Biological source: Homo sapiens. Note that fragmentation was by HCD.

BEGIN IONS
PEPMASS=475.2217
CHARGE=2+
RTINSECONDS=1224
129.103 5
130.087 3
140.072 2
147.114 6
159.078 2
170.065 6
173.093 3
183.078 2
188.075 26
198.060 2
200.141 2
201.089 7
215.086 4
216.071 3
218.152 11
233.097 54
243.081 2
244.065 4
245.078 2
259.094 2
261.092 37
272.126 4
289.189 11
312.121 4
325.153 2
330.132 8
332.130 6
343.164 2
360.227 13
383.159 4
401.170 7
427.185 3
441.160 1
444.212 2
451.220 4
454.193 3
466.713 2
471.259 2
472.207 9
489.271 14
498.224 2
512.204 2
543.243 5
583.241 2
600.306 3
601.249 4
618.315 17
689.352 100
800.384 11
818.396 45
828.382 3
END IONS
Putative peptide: MEAEEAAAK (0.99)
Molecular formula: C38H64N10O16S
Precursor error: +6.9 ppm
Explained intensity: 80%
Source protein: Dickkopf-related protein 3 (DKK3, Q9UBP4)
Organism: Homo sapiens
Stretches of unproven order: none
Peaks accounted for:
147.114,y(1)
218.152,y(2)
289.189,y(3)
360.227,y(4)
489.271,y(5)
618.315,y(6)
689.352,y(7)
818.396,y(8)
261.092,b(2)
332.130,b(3)
129.103,y(1)-H2O
130.087,y(1)-NH3
200.141,y(2)-H2O
471.259,y(5)-H2O
600.306,y(6)-H2O
800.384,y(8)-H2O
243.081,b(2)-H2O
233.097,a(2)
466.713,p-NH3++
173.093,int EA-CO
183.078,int EA-H2O
201.089,int EA
259.094,int EE
272.126,int EAA
312.121,int EAE-H2O
330.132,int EAE
343.164,int EAAA
401.170,int AEEA